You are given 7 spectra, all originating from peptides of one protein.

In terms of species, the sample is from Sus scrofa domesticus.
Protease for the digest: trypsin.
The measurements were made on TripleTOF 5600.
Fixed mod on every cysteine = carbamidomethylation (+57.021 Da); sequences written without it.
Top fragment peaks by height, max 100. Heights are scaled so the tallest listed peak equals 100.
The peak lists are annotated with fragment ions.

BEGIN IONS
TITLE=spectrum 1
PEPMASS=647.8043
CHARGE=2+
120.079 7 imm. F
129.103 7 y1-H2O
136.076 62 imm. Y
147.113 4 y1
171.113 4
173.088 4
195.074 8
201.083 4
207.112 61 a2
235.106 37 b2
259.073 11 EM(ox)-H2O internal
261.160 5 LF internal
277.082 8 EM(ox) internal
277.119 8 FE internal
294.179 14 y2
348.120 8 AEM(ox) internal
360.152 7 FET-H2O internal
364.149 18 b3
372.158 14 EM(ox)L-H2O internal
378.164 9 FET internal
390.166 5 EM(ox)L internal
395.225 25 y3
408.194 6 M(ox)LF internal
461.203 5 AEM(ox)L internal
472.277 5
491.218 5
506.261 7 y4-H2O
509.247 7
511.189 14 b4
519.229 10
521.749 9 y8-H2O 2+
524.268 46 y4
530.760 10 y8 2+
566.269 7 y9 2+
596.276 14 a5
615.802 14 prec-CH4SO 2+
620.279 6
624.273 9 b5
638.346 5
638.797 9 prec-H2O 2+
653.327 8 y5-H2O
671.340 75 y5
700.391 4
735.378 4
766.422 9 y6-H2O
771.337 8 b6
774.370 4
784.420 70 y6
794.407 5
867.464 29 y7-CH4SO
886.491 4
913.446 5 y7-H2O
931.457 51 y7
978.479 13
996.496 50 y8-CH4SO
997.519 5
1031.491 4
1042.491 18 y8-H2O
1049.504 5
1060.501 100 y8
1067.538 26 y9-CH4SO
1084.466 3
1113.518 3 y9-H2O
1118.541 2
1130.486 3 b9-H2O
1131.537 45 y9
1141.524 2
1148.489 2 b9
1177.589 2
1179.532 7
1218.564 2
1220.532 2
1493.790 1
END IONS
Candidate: YAEM(ox)LFETFK - almost certain

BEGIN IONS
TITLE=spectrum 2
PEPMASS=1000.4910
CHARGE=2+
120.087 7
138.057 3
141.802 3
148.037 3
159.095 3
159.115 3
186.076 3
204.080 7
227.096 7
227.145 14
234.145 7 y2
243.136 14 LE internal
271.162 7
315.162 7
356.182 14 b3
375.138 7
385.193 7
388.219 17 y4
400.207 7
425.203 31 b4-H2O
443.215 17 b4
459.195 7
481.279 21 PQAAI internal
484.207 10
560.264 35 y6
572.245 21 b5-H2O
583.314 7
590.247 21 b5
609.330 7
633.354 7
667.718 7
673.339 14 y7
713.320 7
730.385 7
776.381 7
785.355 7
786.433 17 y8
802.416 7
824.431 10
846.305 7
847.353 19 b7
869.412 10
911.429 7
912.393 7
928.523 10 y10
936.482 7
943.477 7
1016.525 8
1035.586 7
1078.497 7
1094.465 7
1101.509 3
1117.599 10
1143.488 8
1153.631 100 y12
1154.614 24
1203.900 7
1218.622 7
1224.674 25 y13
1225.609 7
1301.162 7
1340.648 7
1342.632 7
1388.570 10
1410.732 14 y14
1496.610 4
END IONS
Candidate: (ac)-ALESM(ox)WAPQAAIIGDGPSK - almost certain

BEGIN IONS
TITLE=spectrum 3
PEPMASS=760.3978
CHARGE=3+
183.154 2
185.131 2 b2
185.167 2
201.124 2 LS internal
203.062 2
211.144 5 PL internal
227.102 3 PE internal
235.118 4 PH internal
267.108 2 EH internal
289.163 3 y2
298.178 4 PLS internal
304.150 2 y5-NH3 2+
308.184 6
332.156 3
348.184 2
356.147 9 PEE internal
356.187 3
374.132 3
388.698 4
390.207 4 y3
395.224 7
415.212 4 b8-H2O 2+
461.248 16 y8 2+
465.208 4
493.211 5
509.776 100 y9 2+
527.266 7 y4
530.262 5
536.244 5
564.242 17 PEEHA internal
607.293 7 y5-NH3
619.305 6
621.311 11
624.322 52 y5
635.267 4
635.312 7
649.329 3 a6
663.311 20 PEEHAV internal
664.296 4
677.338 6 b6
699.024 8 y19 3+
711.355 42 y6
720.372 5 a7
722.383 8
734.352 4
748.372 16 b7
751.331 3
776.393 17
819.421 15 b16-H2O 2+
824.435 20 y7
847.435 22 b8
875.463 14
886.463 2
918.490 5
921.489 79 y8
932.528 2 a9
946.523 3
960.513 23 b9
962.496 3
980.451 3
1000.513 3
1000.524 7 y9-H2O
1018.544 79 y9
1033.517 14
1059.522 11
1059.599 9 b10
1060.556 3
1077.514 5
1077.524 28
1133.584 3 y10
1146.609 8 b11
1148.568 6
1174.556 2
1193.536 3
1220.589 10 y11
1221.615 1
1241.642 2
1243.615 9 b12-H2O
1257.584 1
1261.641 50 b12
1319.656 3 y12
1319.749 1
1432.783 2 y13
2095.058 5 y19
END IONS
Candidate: IAPEEHAVLVSDPPLSPHTNR - almost certain

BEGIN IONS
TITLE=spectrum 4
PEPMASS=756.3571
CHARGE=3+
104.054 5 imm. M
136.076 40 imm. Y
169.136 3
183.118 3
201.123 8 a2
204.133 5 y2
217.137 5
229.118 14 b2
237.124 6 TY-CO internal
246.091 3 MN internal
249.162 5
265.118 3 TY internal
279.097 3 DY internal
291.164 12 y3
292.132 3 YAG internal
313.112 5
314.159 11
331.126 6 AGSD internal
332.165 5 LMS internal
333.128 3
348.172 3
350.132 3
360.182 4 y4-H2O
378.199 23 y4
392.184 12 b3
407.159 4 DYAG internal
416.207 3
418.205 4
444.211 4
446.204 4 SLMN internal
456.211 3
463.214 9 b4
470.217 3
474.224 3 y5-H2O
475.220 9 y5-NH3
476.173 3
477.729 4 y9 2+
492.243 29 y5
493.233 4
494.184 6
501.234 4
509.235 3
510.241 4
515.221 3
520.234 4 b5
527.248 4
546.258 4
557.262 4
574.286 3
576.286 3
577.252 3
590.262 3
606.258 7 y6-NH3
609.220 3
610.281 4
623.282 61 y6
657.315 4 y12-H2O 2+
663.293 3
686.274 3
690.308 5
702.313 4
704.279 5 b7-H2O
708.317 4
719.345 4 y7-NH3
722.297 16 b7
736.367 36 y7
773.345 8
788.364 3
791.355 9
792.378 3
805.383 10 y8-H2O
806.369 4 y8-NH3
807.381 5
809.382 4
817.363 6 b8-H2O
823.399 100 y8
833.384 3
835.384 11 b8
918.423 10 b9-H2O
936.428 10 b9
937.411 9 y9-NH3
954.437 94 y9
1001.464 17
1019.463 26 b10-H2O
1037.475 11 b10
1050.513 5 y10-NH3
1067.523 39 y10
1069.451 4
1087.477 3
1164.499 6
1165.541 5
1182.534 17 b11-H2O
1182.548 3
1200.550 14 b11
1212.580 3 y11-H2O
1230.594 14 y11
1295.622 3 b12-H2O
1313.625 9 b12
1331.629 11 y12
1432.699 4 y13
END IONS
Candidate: LDYAGSDLTTYLMSLMNSSGK - almost certain

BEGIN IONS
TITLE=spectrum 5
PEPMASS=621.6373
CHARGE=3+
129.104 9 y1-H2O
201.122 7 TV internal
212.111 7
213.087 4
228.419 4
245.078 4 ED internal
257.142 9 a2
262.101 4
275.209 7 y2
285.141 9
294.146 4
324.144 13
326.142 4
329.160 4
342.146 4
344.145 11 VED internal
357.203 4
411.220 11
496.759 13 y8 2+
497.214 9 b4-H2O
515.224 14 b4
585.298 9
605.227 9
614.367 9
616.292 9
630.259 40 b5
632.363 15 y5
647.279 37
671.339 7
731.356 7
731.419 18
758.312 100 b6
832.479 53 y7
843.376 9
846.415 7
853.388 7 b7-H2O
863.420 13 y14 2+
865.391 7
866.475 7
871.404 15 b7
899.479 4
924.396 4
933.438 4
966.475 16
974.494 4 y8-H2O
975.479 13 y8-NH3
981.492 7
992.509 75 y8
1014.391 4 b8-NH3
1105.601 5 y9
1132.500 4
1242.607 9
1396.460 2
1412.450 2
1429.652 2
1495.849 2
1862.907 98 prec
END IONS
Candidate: HFTEDQLCTVEDIKK - almost certain

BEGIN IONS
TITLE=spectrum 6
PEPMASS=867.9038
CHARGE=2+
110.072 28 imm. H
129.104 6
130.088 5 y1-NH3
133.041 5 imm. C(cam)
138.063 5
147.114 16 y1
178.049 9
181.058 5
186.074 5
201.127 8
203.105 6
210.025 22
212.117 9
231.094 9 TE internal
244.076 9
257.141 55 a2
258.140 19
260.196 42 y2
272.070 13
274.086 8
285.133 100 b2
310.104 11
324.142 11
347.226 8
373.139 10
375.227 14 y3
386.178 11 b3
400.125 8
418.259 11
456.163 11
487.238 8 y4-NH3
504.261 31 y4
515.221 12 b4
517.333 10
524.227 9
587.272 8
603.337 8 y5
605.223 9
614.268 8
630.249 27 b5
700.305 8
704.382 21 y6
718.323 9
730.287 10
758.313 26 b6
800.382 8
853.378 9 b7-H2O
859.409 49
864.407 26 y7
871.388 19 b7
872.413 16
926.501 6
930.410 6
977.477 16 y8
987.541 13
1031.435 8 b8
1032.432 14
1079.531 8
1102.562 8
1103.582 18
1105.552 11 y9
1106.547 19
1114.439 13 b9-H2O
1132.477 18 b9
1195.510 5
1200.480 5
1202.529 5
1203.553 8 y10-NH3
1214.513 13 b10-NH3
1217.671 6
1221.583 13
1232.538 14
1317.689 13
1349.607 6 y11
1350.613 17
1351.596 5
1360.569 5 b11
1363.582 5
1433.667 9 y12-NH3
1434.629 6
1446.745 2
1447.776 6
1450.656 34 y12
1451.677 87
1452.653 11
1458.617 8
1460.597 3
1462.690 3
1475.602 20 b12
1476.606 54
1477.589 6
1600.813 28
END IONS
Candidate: HFTEDQLCTVEDIK - almost certain

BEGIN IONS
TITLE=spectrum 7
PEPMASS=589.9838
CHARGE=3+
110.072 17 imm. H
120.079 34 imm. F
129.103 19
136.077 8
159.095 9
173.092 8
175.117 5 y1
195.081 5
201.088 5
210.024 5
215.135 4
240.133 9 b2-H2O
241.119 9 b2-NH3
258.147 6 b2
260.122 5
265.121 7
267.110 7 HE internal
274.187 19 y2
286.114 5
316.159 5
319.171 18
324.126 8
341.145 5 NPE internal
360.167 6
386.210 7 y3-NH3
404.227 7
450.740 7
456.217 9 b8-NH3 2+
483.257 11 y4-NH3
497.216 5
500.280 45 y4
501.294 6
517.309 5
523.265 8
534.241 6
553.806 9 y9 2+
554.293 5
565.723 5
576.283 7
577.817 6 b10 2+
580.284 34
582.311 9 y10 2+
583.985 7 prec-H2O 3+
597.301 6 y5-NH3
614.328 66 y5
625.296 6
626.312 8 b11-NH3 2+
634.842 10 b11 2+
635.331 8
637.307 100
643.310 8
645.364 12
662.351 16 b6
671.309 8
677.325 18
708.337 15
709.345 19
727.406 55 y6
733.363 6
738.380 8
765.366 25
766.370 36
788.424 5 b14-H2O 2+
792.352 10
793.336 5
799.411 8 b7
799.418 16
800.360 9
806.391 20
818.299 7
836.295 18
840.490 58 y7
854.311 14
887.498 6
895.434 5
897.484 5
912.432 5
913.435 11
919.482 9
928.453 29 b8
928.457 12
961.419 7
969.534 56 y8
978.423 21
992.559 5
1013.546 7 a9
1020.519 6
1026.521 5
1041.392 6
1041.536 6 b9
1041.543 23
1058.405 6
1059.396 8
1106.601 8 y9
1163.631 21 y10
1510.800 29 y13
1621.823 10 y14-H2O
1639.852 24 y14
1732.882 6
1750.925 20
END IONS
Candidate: KETFVGHELINPEVR - almost certain

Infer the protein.
Actin-like protein 7A (ACTL7A, A0A8D1FNL3).

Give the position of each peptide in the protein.
ALESMWAPQAAIIGDGPSK (2-20), KETFVGHELINPEVR (118-132), IAPEEHAVLVSDPPLSPHTNR (164-184), YAEMLFETFK (187-196), LDYAGSDLTTYLMSLMNSSGK (246-266), HFTEDQLCTVEDIK (267-280), HFTEDQLCTVEDIKK (267-281).

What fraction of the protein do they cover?
In residues: 101 of 439, or 23%.